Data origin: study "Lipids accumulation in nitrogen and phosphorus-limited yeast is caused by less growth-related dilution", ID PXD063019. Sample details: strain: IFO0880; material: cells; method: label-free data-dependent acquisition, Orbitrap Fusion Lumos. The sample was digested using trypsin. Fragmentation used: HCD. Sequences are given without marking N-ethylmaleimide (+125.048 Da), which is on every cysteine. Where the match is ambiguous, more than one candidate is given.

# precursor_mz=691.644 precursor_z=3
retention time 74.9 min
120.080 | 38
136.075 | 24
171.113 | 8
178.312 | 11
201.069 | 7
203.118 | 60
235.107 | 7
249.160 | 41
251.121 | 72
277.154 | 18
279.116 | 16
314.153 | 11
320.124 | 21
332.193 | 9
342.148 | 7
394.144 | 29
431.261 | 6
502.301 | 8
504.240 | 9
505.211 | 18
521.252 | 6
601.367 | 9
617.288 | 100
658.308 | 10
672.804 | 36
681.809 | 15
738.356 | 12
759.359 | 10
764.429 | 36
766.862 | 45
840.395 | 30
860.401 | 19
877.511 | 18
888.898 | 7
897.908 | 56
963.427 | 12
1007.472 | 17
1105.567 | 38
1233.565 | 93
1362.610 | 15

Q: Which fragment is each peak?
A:
mz,ion
120.080,imm(F)
171.113,GL internal
251.121,a2
279.116,b2
320.124,DFG internal
394.144,b3
504.240,y8^2
521.252,y4
617.288,y10^2
658.308,y5
672.804,y11-H2O^2
681.809,y11^2
738.356,y12^2
759.359,y6
766.862,y13^2
840.395,y14^2
860.401,y7
888.898,y15-H2O^2
897.908,y15^2
963.427,y16^2
1007.472,y8
1233.565,y10
1362.610,y11

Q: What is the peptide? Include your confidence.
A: FMDFGLEPEFTTHNTMR - 0.99

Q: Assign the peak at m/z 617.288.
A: At m/z 617.288: y10^2, corresponding to the last 10 residues (PEFTTHNTMR), charge 2+.